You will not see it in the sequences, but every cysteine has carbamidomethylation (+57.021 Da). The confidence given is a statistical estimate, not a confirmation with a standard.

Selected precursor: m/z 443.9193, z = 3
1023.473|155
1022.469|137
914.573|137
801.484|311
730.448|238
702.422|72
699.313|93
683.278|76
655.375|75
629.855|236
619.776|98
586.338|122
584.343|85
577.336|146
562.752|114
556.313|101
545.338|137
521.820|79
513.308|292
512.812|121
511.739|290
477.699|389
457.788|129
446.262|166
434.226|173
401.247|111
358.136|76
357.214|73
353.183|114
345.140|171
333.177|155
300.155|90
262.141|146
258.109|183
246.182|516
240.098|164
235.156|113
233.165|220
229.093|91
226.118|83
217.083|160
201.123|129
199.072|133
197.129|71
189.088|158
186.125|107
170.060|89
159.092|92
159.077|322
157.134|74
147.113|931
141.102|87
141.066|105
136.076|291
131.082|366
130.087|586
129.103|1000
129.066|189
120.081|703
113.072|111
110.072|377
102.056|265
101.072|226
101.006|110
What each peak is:
147.113: y1
246.182: y2
446.262: y4
730.448: y7
801.484: y8
401.247: y8 2+
914.573: y9
457.788: y9 2+
521.820: y10 2+
586.338: y11 2+
629.855: y12 2+
159.077: b2
129.103: y1-H2O
130.087: y1-NH3
357.214: y3-H2O
512.812: y10-H2O 2+
513.308: y10-NH3 2+
577.336: y11-H2O 2+
141.066: b2-H2O
131.082: a2
129.066: internal AG
186.125: internal GK
189.088: internal SE-CO
199.072: internal SE-H2O
217.083: internal SE
240.098: internal EQ-H2O
258.109: internal EQ
300.155: internal VAE
345.140: internal SEQ
101.072: immonium Q
102.056: immonium E
Ranked matches:
#1 ASEQLAGKVAEVK | confident, 99%
Modifications: none
Error: +4.6 ppm
Bonds covered: 9 of 12
Species: Homo sapiens
Precursor neutral mass: 1328.736 Da
Residues the ladder does not order: G7-V9, A10-E11

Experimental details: Sample organism: Homo sapiens. Recorded for this sample: method: Q Exactive, LC-MS/MS. The protease here was trypsin. Fragmentation was carried out by HCD.